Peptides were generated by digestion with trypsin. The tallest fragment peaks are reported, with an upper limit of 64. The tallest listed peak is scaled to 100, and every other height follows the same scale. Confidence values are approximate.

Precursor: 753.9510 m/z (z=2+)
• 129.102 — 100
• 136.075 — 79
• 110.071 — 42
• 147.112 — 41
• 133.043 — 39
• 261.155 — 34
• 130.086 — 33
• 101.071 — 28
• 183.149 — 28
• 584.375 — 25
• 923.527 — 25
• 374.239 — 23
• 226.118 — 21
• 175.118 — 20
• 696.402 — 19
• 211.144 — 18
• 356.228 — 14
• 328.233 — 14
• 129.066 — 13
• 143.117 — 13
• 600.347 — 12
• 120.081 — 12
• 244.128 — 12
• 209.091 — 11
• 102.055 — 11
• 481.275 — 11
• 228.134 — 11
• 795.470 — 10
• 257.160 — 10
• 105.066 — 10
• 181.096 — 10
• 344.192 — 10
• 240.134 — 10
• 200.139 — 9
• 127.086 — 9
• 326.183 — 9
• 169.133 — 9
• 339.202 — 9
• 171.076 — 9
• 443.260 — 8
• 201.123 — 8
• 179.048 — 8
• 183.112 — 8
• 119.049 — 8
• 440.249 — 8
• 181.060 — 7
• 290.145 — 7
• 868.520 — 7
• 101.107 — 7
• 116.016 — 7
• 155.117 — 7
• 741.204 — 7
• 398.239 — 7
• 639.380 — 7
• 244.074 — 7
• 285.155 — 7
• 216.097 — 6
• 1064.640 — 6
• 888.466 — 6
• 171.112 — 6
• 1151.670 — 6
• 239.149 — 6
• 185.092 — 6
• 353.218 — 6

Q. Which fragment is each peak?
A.
147.112,y1
261.155,y2
374.239,y3
584.375,y5
868.520,y8
1064.640,y10
1151.670,y11
257.160,b3
356.228,b4
443.260,b5
639.380,b7
696.402,b8
795.470,b9
398.239,b9++
923.527,b10
129.102,y1-H2O
130.086,y1-NH3
244.128,y2-NH3
239.149,b3-H2O
240.134,b3-NH3
339.202,b4-NH3
101.107,a1
328.233,a4
228.134,internal GAV
285.155,internal GVQ
353.218,internal PVGV
481.275,internal PVGVQ
101.071,Imm-Q

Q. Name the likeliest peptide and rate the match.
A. KGAVSPVGVQPILNK (0.99)